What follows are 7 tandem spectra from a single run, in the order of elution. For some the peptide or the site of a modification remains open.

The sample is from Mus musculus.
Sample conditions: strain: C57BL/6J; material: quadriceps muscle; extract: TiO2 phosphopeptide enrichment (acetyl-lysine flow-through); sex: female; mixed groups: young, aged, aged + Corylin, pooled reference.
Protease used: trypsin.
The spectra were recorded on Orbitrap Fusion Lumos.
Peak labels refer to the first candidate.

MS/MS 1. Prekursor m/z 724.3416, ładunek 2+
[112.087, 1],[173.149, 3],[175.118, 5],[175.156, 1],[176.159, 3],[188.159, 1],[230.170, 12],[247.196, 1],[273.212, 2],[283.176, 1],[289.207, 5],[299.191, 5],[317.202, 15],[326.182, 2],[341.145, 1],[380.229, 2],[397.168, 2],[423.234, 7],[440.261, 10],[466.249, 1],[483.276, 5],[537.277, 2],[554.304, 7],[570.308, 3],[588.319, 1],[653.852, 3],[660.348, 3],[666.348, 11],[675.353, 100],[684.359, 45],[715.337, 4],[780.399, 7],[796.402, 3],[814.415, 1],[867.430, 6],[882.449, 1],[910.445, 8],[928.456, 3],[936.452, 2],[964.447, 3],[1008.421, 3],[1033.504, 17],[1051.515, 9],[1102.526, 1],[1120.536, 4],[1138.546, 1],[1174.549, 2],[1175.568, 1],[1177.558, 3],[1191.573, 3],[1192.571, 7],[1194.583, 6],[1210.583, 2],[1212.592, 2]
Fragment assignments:
* 112.087 = imm R-NH3
* 175.118 = y1
* 230.170 = whole tag
* 326.182 = y3-NH3
* 341.145 = PEN internal
* 397.168 = b1
* 423.234 = y4-NH3
* 440.261 = y4
* 483.276 = b3-H3PO4
* 537.277 = y5-NH3
* 554.304 = y5
* 570.308 = b4-H3PO4
* 675.353 = p-H3PO4^2+
* 715.337 = p-H2O^2+
* 780.399 = y7
* 796.402 = b6-H3PO4
* 867.430 = y8
* 910.445 = b7-H3PO4
* 936.452 = y9-H2O
* 1008.421 = b7
* 1033.504 = y10-H2O
* 1051.515 = y10
Sequence: [TMT6plex]-S[Phospho]PSSPENPPAR [probable]; alternatively [TMT6plex]-SPS[Phospho]SPENPPAR [outside chance]
PTMs: a TMT 6/10/11-plex tag on the N-terminus and phosphorylation on S1; Error: -1.4 ppm; Protein match: Ankyrin repeat and SOCS box protein 2 (Asb2, Q8K0L0); Measured neutral mass: 1446.669 Da

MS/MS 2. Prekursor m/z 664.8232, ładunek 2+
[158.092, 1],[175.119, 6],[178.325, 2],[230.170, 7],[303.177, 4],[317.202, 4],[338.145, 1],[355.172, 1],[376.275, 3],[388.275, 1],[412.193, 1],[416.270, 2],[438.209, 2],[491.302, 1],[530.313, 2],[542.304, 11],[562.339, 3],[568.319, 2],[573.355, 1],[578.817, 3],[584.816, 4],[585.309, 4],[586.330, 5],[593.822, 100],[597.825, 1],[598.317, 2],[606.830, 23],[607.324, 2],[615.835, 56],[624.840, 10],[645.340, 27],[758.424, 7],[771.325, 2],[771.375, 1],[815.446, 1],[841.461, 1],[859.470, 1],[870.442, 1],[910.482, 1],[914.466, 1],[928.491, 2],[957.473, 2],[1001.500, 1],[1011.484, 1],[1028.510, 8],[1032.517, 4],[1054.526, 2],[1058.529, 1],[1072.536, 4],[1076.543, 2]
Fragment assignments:
* 158.092 = y1-NH3
* 175.119 = y1
* 230.170 = whole tag
* 303.177 = y2
* 317.202 = b1
* 388.275 = a2
* 416.270 = b2
* 530.313 = b3
* 586.330 = y5-H3PO4
* 615.835 = p-H3PO4^2+
* 645.340 = b4
* 758.424 = b5
* 841.461 = b6-H2O
* 859.470 = b6
* 914.466 = y8-H3PO4
* 928.491 = b7-H3PO4
Sequence: [TMT6plex]-SVNDLTS[Phospho]QR [probable]
PTMs: a TMT 6/10/11-plex tag on the N-terminus and phosphorylation on S7; Error: -1.3 ppm; Protein match: Myosin-7 (Myh7, Q91Z83); Measured neutral mass: 1327.632 Da

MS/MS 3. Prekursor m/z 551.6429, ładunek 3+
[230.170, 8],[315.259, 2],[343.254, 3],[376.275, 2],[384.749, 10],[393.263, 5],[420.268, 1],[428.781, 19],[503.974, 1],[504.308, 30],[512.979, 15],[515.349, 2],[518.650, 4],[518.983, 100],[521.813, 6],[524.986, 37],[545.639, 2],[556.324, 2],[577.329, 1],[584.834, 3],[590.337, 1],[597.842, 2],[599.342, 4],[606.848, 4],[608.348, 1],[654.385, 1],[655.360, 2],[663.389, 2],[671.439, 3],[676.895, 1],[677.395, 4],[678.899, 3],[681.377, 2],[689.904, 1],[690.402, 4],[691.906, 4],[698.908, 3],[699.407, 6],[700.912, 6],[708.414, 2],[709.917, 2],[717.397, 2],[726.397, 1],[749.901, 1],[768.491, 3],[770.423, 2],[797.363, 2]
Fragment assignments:
* 230.170 = whole tag
* 315.259 = a1
* 343.254 = b1
* 376.275 = y1
* 384.749 = y5-NH3^2+
* 393.263 = y5^2+
* 420.268 = y6-NH3^2+
* 428.781 = y6^2+
* 515.349 = y2-NH3
* 518.983 = p-H3PO4^3+
* 521.813 = y8^2+
* 545.639 = p-H2O^3+
* 556.324 = y9-H3PO4^2+
* 590.337 = b10-H3PO4^2+
* 606.848 = y10-H3PO4^2+
* 671.439 = y4-NH3
* 768.491 = y5-NH3
* 770.423 = b6-H3PO4
* 797.363 = b5
Sequence: [TMT6plex]-LTS[Phospho]GEAPGVRK[TMT6plex] [probable]; alternatively [TMT6plex]-LT[Phospho]SGEAPGVRK[TMT6plex] [outside chance]
PTMs: a TMT 6/10/11-plex tag on the N-terminus, phosphorylation on S3 and a TMT 6/10/11-plex tag on K11; Error: +0.3 ppm; Protein match: Titin (Ttn, A2ASS6); Measured neutral mass: 1651.907 Da

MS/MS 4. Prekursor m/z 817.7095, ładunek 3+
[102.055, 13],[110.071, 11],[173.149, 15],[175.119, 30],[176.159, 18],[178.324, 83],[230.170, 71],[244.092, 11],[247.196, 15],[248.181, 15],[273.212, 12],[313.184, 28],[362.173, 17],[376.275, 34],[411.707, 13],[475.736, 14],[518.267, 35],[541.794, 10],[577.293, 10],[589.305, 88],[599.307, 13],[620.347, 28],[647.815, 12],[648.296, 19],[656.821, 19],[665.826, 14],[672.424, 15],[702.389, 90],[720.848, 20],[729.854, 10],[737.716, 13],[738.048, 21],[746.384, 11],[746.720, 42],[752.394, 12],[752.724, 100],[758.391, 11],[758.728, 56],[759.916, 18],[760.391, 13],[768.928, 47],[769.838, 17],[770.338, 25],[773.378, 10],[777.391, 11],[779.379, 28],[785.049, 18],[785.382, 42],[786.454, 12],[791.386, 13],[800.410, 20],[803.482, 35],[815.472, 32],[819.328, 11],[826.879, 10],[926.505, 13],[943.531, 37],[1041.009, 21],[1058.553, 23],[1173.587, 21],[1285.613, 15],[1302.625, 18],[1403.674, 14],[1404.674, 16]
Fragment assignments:
* 102.055 = imm E
* 175.119 = y1
* 230.170 = whole tag
* 362.173 = b4-H3PO4^2+
* 411.707 = b5-H3PO4^2+
* 475.736 = b6-H3PO4^2+
* 518.267 = y5
* 589.305 = y6
* 648.296 = b9-H3PO4^2+
* 702.389 = y7
* 769.838 = b11-H3PO4^2+
* 770.338 = b11-H3PO4^2+ isotope
* 785.049 = p-H3PO4^3+
* 785.382 = p-H3PO4^3+ isotope
* 815.472 = y8
* 926.505 = y9-NH3
* 943.531 = y9
* 1058.553 = y10
* 1173.587 = y11
* 1302.625 = y12
* 1403.674 = y13
* 1404.674 = y13 isotope
Sequence: [TMT6plex]-S[Phospho]RTS[Phospho]VQTEDDQLIAGQSAR [uncertain]; alternatively [TMT6plex]-SRT[Phospho]S[Phospho]VQTEDDQLIAGQSAR [outside chance]; alternatively [TMT6plex]-S[Phospho]RT[Phospho]SVQTEDDQLIAGQSAR [outside chance]
Measured neutral mass: 2450.107 Da

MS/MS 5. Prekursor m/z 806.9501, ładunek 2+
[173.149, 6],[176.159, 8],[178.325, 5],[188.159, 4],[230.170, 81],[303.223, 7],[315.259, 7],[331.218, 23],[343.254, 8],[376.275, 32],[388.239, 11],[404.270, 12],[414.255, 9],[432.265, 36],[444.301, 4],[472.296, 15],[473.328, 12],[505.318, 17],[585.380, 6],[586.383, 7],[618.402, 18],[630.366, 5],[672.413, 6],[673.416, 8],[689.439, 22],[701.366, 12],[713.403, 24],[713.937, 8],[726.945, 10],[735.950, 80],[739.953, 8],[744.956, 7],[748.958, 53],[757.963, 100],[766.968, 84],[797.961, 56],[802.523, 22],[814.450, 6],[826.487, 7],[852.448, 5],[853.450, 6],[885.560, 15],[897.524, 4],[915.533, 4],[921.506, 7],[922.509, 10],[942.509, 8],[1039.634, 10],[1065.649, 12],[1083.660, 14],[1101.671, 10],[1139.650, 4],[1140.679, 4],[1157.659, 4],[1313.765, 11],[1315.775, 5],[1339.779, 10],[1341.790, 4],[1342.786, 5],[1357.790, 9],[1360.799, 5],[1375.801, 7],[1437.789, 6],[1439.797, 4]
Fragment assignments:
* 230.170 = whole tag
* 303.223 = a1
* 331.218 = b1
* 376.275 = y1
* 404.270 = a2
* 414.255 = b2-H2O
* 432.265 = b2
* 505.318 = y2
* 618.402 = y3
* 630.366 = b4
* 672.413 = y4-NH3
* 689.439 = y4
* 713.403 = b5-H3PO4
* 757.963 = p-H3PO4^2+
* 802.523 = y5
* 826.487 = b6-H3PO4
* 885.560 = y6-H3PO4
* 897.524 = b7-H3PO4
* 1083.660 = y8-H3PO4
* 1139.650 = b9-H3PO4
Sequence: [TMT6plex]-TTPTT[Phospho]LALEK[TMT6plex] [secure]
PTMs: a TMT 6/10/11-plex tag on the N-terminus, phosphorylation on T5 and a TMT 6/10/11-plex tag on K10; Error: -2.1 ppm; Protein match: Titin (Ttn, A2ASS6); Measured neutral mass: 1611.886 Da

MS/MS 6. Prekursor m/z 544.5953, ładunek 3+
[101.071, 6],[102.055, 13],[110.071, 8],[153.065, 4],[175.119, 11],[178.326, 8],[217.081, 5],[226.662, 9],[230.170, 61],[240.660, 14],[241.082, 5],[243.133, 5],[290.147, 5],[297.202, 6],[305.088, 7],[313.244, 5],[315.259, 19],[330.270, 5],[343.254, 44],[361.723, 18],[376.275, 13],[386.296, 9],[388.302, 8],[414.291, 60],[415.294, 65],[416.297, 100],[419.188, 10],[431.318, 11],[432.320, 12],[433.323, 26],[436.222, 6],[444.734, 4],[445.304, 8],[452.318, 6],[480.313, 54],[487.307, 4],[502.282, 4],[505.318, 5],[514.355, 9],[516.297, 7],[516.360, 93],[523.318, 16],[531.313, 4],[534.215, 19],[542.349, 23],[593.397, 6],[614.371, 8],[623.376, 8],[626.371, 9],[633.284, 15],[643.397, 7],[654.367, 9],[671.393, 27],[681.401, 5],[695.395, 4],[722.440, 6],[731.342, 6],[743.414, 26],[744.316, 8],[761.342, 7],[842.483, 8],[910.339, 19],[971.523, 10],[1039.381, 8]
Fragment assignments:
* 101.071 = imm Q
* 102.055 = imm E
* 110.071 = imm H
* 175.119 = y1
* 230.170 = whole tag
* 240.660 = b2^2+
* 290.147 = y2
* 297.202 = b3^2+
* 315.259 = a1
* 343.254 = b1
* 361.723 = b4^2+
* 419.188 = y3
* 436.222 = b5^2+
* 452.318 = a2
* 480.313 = b2
* 534.215 = y4
* 593.397 = b3
* 633.284 = y5
* 722.440 = b4
* 744.316 = y6-NH3
* 761.342 = y6
* 910.339 = y7
* 1039.381 = y8
Sequence: [TMT6plex]-IHLEC[Methylthio]QVDEDR [secure]
PTMs: a TMT 6/10/11-plex tag on the N-terminus and methylthio (MMTS) blocking on C5; Error: -0.3 ppm; Protein match: Titin (Ttn, A2ASS6); Measured neutral mass: 1630.764 Da

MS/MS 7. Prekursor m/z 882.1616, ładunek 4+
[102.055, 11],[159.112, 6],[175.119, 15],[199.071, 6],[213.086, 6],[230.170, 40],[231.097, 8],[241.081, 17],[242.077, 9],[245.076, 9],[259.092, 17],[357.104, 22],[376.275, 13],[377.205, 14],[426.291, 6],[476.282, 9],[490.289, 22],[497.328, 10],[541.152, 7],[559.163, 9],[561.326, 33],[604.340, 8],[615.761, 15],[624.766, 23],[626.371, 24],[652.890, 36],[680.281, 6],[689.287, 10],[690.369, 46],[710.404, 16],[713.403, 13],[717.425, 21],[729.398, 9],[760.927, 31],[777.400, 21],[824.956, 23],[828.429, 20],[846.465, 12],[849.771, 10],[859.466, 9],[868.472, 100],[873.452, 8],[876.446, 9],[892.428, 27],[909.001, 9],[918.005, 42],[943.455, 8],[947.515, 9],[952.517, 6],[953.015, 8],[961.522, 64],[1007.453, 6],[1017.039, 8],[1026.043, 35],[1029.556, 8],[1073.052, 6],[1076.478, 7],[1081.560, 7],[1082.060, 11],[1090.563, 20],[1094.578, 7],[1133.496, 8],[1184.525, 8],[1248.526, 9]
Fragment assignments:
* 102.055 = imm E
* 175.119 = y1
* 213.086 = TE-H2O internal
* 230.170 = whole tag
* 231.097 = TE internal
* 241.081 = EE-H2O internal
* 245.076 = DE internal
* 259.092 = EE internal
* 377.205 = b1
* 426.291 = b2-CH4SO
* 476.282 = y4
* 490.289 = b2
* 497.328 = b3-CH4SO
* 561.326 = b3
* 604.340 = y5
* 626.371 = b4-CH4SO
* 652.890 = y9^2+
* 690.369 = b4
* 710.404 = y10^2+
* 713.403 = b5-CH4SO
* 717.425 = y6
* 760.927 = y11^2+
* 777.400 = b5
* 824.956 = y12^2+
* 828.429 = b6-CH4SO
* 846.465 = y7
* 859.466 = y13-H2O^2+
* 868.472 = y13^2+
* 892.428 = b6
* 909.001 = y14-H2O^2+
* 918.005 = y14^2+
* 943.455 = b7-CH4SO
* 947.515 = y8
* 952.517 = y15-H2O^2+
* 953.015 = y15-NH3^2+
* 961.522 = y15^2+
* 1007.453 = b7
* 1017.039 = y16-H2O^2+
* 1026.043 = y16^2+
* 1076.478 = b8-H3PO4
* 1081.560 = y17-H2O^2+
* 1082.060 = y17-NH3^2+
* 1090.563 = y17^2+
* 1133.496 = b9-H3PO4
* 1248.526 = b10-H3PO4
Sequence: [TMT6plex]-M[Oxidation]LAESDDS[Phospho]GDEESVSQTDK[TMT6plex]TELQSTLR [secure]
PTMs: a TMT 6/10/11-plex tag on the N-terminus, oxidation on M1, phosphorylation on S8 and a TMT 6/10/11-plex tag on K19; Error: +1.5 ppm; Protein match: Oxysterol-binding protein 1 (Osbp, Q3B7Z2); Measured neutral mass: 3524.617 Da